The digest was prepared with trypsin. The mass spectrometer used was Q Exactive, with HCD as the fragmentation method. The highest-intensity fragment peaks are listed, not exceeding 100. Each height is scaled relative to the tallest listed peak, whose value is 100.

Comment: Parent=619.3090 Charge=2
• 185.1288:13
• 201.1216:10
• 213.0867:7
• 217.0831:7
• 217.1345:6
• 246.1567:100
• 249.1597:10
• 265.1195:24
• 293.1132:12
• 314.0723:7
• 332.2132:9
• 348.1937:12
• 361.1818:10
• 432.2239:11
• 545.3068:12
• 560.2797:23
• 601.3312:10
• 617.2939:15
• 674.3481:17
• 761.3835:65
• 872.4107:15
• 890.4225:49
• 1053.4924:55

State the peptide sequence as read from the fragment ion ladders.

With a charge of 2+, the precursor at m/z 619.3090 amounts to 1236.603 Da as a neutral molecule.

y ladder from the C-terminus, baseline water + proton = 19.018:
y2 246.1567: +227.1389 = a gap (could be A + R, or L/I + N, or Q + V, in either order)
y3 361.1818: +115.0251 = D
y4 432.2239: +71.0421 = A
y5 545.3068: +113.0829 = L/I
y6 674.3481: +129.0413 = E
y7 761.3835: +87.0354 = S
y8 890.4225: +129.0390 = E
y9 1053.4924: +163.0699 = Y
Delta (MH+ - last y): 184.12 = a gap (could be A + L/I, in either order)

Reading from the N-terminal end, the b series starts at a proton (1.007):
b2 185.1288: +184.1215 = a gap (could be A + L/I, in either order)
b3 348.1937: +163.0649 = Y

Result: <184.1215>YESELAD<227.1389>, incomplete where a mass is shown. Mass does not tell L from I, so L stands for either.

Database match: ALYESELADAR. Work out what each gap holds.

AL accounts for the 184.1215 gap (calc. 184.121).
AR accounts for the 227.1389 gap (calc. 227.138).
Its calculated mass is 1236.599 Da, and the precursor gives 1236.603.

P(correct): 99%
Peak labels: 185.1288 [b2], 217.0831 [ES internal], 246.1567 [y2], 265.1195 [YE-CO internal], 293.1132 [YE internal], 348.1937 [b3], 361.1818 [y3], 432.2239 [y4], 545.3068 [y5], 674.3481 [y6], 761.3835 [y7], 872.4107 [y8-H2O], 890.4225 [y8], 1053.4924 [y9]